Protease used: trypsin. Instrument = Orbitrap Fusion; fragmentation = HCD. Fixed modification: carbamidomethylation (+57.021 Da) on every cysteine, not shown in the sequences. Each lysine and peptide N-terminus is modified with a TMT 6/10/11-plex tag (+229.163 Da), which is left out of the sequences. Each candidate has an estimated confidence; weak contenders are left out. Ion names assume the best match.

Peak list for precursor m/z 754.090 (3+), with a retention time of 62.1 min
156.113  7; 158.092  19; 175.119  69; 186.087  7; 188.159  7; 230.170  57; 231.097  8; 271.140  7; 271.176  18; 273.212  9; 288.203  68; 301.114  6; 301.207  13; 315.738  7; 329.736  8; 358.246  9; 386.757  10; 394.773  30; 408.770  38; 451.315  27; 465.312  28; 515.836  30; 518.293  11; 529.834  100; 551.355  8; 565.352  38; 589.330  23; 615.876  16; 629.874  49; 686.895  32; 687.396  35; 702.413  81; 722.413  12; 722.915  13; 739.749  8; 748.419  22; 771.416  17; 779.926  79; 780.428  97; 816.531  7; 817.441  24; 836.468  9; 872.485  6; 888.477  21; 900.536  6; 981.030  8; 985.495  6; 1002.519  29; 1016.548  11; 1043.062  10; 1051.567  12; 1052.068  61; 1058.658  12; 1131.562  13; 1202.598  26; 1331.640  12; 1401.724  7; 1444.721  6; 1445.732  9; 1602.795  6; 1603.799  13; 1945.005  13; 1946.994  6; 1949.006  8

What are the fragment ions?
175.119 = y1 | 288.203 = y2 | 518.293 = y4 | 589.330 = y5 | 702.413 = y6 | 817.441 = y7 | 888.477 = y8 | 1002.519 = y9 | 1131.562 = y10 | 1202.598 = y11 | 1331.640 = y12 | 1444.721 = y13 | 1602.795 = y15 | 301.207 = b1 | 329.736 = b2++ | 358.246 = b3++ | 816.531 = b4 | 408.770 = b4++ | 465.312 = b5++ | 1058.658 = b6 | 529.834 = b6++ | 565.352 = b7++ | 629.874 = b8++ | 686.895 = b9++ | 722.413 = b10++ | 779.926 = b11++ | 836.468 = b12++ | 158.092 = y1-NH3 | 271.176 = y2-NH3 | 985.495 = y9-NH3 | 771.416 = b11-NH3++ | 273.212 = a1 | 748.419 = precursor-NH3+++ | 186.087 = internal-NA | 231.097 = internal-TE | 301.114 = internal-NAD | 230.170 = intact tag | 687.396 = b9++ isotope | 722.915 = b10++ isotope | 780.428 = b11++ isotope | 1445.732 = y13 isotope

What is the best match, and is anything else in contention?
AKGTLEAENADLATELR [99%]